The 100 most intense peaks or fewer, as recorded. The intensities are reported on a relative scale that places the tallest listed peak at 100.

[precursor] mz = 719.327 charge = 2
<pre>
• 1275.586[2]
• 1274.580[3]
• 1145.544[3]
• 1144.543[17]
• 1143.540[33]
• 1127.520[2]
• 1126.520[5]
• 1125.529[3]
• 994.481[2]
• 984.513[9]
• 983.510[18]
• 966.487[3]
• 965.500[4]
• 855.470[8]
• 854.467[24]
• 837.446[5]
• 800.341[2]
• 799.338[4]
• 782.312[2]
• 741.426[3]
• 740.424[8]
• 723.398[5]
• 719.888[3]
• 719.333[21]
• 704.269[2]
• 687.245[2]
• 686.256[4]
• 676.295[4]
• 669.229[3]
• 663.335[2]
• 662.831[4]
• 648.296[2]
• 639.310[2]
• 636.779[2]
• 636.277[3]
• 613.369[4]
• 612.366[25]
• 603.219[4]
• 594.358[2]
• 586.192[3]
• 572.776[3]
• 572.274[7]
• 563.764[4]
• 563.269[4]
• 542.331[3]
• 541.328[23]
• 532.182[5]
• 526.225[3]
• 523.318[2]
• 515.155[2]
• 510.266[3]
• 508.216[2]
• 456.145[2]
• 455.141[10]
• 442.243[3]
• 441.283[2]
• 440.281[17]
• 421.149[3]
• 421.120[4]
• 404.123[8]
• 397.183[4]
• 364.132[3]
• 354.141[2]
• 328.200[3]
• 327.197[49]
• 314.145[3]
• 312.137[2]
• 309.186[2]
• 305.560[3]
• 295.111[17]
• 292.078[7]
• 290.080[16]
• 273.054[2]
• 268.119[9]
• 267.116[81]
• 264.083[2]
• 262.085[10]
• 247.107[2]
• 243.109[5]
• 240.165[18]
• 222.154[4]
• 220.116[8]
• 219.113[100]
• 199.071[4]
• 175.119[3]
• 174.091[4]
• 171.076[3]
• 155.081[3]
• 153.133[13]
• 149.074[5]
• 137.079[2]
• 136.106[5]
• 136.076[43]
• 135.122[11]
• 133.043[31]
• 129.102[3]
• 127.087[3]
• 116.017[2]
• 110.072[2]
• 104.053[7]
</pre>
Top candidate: YMC(cam)ENQATISSK(+6)
Estimated probability: 99%
Calculated mass: 1436.6371 Da; Backbone bonds with an ion: 11 of 11; Source protein: Albumin (Alb, P07724); Residues: 287-298; Organism: Mus musculus; Precursor neutral mass: 1436.639 Da
Annotated peaks: 267.12 (a2) | 327.20 (y3) | 136.08 (Y immonium) | 1143.54 (y10) | 133.04 (C(cam) immonium) | 612.37 (y6) | 854.47 (y8) | 541.33 (y5) | 240.17 (y2) | 983.51 (y9) | 295.11 (b2) | 440.28 (y4) | 1144.54 (y10 iso1) | 290.08 (internal-C(cam)E) | 153.13 (y1) | 135.12 (y1-H2O) | 262.09 (internal-C(cam)E-CO) | 455.14 (b3) | 268.12 (a2 iso1) | 984.51 (y9 iso1) | 740.42 (y7) | 404.12 (internal-C(cam)EN) | 855.47 (y8 iso1) | 292.08 (internal-MC(cam)) | 104.05 (M immonium) | 572.27 (y10²⁺) | 723.40 (y7-NH3) | 136.11 (y1-NH3) | 532.18 (internal-C(cam)ENQ) | 837.45 (y8-NH3) | 1126.52 (y10-NH3) | 243.11 (internal-NQ) | 613.37 (y6 iso1) | 563.76 (y10-NH3²⁺) | 965.50 (y9-H2O) | 222.15 (y2-H2O) | 563.27 (y10-H2O²⁺) | 421.12 (internal-MC(cam)E) | 966.49 (y9-NH3) | 572.78 (y10²⁺ iso1) | 314.15 (internal-NQA) | 1274.58 (y11) | 328.20 (y3 iso1) | 1145.54 (y10 iso2) | 542.33 (y5 iso1) | 1125.53 (y10-H2O) | 741.43 (y7 iso1) | 137.08 (Y immonium iso1) | 309.19 (y3-H2O) | 594.36 (y6-H2O) | 1127.52 (y10-NH3 iso1) | 456.15 (b3 iso1) | 523.32 (y5-H2O) | 1275.59 (y11 iso1) | 441.28 (y4 iso1) | 264.08 (internal-MC(cam)-CO)

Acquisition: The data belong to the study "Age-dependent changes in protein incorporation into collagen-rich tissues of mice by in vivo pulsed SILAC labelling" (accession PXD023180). The sample was taken from Mus musculus. Conditions of this sample: treatment: pulsed SILAC heavy lysine diet. Proteins were proteolysed with trypsin. Method used for fragmentation: HCD.